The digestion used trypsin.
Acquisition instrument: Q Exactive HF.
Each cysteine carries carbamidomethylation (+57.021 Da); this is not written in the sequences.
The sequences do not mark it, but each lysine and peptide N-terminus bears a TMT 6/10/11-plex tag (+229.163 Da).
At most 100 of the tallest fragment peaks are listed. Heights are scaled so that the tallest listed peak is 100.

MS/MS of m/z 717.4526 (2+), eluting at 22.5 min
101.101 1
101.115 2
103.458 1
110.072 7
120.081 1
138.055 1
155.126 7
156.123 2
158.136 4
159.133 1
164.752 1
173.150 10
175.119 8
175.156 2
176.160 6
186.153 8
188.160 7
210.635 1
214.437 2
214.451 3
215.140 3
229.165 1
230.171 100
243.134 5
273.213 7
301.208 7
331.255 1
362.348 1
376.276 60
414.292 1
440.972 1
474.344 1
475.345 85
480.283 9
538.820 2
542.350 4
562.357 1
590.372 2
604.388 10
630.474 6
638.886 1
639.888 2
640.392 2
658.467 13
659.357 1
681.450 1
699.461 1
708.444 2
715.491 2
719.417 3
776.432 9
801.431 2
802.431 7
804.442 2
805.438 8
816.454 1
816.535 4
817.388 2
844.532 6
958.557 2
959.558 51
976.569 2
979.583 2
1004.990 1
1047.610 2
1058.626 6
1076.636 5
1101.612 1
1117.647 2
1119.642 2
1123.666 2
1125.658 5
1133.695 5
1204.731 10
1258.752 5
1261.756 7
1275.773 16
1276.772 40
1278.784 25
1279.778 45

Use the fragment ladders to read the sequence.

At charge 2+, a precursor m/z of 717.4526 gives a neutral mass of 1432.891 Da.

For the y series, read from the C-terminus and start from water plus a proton (19.018):
y1 376.276: +357.258 = K(+229.16)
y2 475.345: +99.069 = V
y3 590.372: +115.027 = D
y4 719.417: +129.045 = E
y5 776.432: +57.015 = G
y6 1133.695: +357.263 = K(+229.16)
Last y ion to whole peptide (MH+): 300.20 = A with the terminal +229.16

In the b series, reading runs from the N-terminus and begins at a proton (1.007):
b1 301.208: +300.201 = A with the terminal +229.16
b2 658.467: +357.259 = K(+229.16)
b3 715.491: +57.024 = G
b4 844.532: +129.041 = E
b5 959.558: +115.026 = D
b6 1058.626: +99.068 = V
MH+ less water exceeds the last b ion by 357.26, corresponding to K(+229.16)

AKGEDVK, calculated mass 1432.886 Da, is the peptide that was matched.

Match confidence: 0.99
Peak identities: 376.276 is y1, 475.345 is y2, 590.372 is y3, 719.417 is y4, 776.432 is y5, 1133.695 is y6, 301.208 is b1, 658.467 is b2, 715.491 is b3, 844.532 is b4, 959.558 is b5, 480.283 is b5++, 1058.626 is b6, 273.213 is a1, 630.474 is a2, 816.535 is a4, 708.444 is p-H2O++, 659.357 is internal KGED, 230.171 is tag ion